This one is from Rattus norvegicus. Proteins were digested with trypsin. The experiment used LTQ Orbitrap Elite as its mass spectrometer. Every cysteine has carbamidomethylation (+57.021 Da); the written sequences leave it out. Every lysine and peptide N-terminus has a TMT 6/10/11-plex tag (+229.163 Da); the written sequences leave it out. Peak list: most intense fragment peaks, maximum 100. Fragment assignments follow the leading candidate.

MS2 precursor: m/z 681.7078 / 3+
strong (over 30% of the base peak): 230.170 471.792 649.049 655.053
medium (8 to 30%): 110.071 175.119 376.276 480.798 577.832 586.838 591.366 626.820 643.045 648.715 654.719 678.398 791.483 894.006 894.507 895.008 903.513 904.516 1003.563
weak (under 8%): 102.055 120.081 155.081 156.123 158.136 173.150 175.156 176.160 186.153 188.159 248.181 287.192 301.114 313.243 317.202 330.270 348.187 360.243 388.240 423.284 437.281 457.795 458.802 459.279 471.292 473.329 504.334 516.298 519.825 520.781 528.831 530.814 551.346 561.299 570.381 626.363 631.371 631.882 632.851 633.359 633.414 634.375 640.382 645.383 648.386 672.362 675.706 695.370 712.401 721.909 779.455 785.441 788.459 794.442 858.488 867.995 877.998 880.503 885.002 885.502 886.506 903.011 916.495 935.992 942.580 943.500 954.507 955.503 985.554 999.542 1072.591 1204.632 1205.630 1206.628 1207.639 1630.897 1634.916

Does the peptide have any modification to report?
Yes, it carries phosphorylation on S6.

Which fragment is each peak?
y1 +K: 376.276
y2 +Q: 504.334
y3 +S: 591.366
y4 +S: 678.398
y5 +L: 791.483
y7 +PD: 1003.563
b1 +G: 287.192
b2 +T: 388.240
b3 +A: 459.279
b4 +G: 516.298
b5 2+ +K: 437.281
b6 2+ +S(ph): 520.781
b8 2+ +PD: 626.820
y7-H2O: 985.554
y8-H3PO4: 1072.591
y11-H3PO4 2+: 779.455
b6-H3PO4: 942.580
b6-H3PO4 2+: 471.792
b8-H3PO4 2+: 577.832
b9-H3PO4 2+: 634.375
b12-H3PO4 2+: 785.441
a2: 360.243
prec-H3PO4 3+: 649.049
prec-H2O 3+: 675.706
tag ion: 230.170

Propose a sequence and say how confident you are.
GTAGKS(ph)PDLSSQK (0.99)

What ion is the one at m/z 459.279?
m/z 459.279 is identified as b3, representing the first 3 residues (GTA), charge 1+.

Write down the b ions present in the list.
b1, b2, b3, b4, b5, b6 and b8.